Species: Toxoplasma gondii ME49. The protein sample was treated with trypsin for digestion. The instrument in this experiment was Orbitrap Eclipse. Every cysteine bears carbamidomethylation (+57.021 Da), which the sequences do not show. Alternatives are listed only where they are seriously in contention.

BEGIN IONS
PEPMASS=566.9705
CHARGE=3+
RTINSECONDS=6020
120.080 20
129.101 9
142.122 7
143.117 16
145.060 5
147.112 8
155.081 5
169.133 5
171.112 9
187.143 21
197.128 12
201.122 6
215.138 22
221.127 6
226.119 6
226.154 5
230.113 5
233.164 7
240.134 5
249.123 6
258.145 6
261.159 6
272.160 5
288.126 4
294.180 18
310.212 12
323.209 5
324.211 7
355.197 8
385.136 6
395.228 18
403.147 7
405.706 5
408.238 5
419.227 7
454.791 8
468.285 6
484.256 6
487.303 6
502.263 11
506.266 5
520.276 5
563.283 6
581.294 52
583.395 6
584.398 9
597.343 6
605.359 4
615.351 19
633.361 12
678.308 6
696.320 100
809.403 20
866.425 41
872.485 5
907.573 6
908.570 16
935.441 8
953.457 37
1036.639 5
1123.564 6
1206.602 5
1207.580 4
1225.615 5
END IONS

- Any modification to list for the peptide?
  No, there is none to report.

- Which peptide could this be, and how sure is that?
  {"ITLFTGLSGLDGETFK": "very high, 99%"}

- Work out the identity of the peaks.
  - 120.080: immonium F
- 129.101: y1-H2O
- 143.117: internal-GL-CO
- 145.060: internal-SG
- 147.112: y1
- 171.112: internal-GL
- 187.143: a2
- 197.128: b2-H2O
- 201.122: internal-LS
- 215.138: b2
- 221.127: internal-FT-CO
- 233.164: internal-LF-CO
- 240.134: internal-GLS-H2O
- 249.123: internal-FT
- 258.145: internal-GLS
- 261.159: internal-LF
- 272.160: internal-TGL
- 294.180: y2
- 310.212: b3-H2O
- 395.228: y3
- 403.147: internal-DGET
- 419.227: internal-LFTG
- 506.266: y4-H2O
- 563.283: y5-H2O
- 581.294: y5
- 615.351: b6-H2O
- 633.361: b6
- 678.308: y6-H2O
- 696.320: y6
- 809.403: y7
- 866.425: y8
- 872.485: b9-H2O
- 935.441: y9-H2O
- 953.457: y9
- 1123.564: y11
- 1206.602: y12-H2O
- 1207.580: y12-NH3

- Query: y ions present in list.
  y1, y2, y3, y5, y6, y7, y8, y9 and y11.

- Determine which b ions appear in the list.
  b2 and b6.